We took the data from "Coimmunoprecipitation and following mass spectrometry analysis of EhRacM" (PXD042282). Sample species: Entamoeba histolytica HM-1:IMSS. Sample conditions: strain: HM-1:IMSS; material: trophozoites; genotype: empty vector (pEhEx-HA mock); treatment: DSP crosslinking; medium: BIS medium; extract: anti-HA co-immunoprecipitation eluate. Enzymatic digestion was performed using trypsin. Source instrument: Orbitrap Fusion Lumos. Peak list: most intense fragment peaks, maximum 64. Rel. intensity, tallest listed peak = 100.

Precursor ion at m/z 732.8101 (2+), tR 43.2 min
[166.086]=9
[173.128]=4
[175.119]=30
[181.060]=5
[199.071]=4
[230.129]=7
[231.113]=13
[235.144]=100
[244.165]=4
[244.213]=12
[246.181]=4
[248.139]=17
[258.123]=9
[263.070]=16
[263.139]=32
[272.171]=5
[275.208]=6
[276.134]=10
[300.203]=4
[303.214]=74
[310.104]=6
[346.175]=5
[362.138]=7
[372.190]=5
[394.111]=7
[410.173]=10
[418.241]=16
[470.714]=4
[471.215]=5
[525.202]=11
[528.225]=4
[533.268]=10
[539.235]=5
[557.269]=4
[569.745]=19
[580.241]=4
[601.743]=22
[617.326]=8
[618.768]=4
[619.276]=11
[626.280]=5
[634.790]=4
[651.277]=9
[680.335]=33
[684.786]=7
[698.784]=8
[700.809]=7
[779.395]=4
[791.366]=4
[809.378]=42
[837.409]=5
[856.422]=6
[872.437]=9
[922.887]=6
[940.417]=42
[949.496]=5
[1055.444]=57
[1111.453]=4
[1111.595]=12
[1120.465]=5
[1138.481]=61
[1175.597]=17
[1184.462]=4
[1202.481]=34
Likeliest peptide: YVM(+15.99)DMEFDDKR
Conf.: firm, 99%
Chemical formula: C62H93N15O22S2; Error: -0.3 ppm; Explained intensity: 73%; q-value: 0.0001; Order not shown by the fragments: none
Ion assignments:
175.12,y1
235.14,a2
263.07,int. M(+15.99)D
263.14,b2
303.21,y2
346.18,b3-CH4SO
362.14,int. VM(+15.99)D
394.11,int. M(+15.99)DM
410.17,b3
418.24,y3
470.71,y7^2+
471.22,y7^2+ 13C
525.20,b4
528.23,y8^2+
533.27,y4
569.75,y9-CH4SO^2+
601.74,y9^2+
619.28,y10-CH4SO^2+
651.28,y10^2+
680.34,y5
700.81,prec-CH4SO^2+
791.37,y6-H2O
809.38,y6
940.42,y7
1055.44,y8
1138.48,y9-CH4SO
1184.46,y9-H2O
1202.48,y9